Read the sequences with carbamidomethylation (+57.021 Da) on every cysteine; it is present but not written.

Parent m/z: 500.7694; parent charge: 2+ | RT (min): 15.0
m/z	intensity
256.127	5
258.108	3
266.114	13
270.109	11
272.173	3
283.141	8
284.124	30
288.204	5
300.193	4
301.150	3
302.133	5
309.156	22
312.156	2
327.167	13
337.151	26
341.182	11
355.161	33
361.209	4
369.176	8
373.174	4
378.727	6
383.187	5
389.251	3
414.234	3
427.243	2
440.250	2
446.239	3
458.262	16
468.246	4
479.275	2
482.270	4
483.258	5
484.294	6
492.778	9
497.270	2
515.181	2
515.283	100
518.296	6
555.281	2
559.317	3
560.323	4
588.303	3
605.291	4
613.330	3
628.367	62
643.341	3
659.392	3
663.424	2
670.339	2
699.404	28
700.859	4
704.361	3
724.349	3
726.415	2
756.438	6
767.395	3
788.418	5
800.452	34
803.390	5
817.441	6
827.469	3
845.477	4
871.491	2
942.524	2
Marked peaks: {"515.28": "y5", "628.37": "y6", "800.45": "y8", "355.16": "b4-H2O", "284.12": "b3-H2O", "699.40": "y7", "458.26": "y4", "270.11": "int. GPD", "369.18": "int. GPDV", "302.13": "b3", "468.25": "b5-H2O", "373.17": "b4", "361.21": "y3", "497.27": "y5-H2O", "427.24": "y9-H2O++", "312.16": "int. PDV", "871.49": "y9", "440.25": "y4-H2O"}
Top candidate: EATALGPDVK (99%)
Calculated monoisotopic mass: 999.5237 Da; Precursor error: +0.6 ppm; Matched intensity: 59%; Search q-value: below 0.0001; From protein: Thiol peroxidase (tpx, Q1CYA4); Neutral mass: 999.524 Da; Residues whose order the peaks leave open: D8-K10

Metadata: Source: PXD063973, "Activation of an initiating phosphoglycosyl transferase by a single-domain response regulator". organism=Myxococcus xanthus DK 1622. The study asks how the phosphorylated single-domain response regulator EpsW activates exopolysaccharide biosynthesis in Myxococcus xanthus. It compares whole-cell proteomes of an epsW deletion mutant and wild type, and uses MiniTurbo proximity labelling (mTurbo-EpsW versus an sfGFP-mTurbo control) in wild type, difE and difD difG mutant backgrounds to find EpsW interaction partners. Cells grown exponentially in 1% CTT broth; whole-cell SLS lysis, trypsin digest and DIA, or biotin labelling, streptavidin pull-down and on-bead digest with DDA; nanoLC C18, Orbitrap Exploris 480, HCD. The enzyme used for digestion was trypsin. Acquired on Orbitrap Exploris 480 with HCD.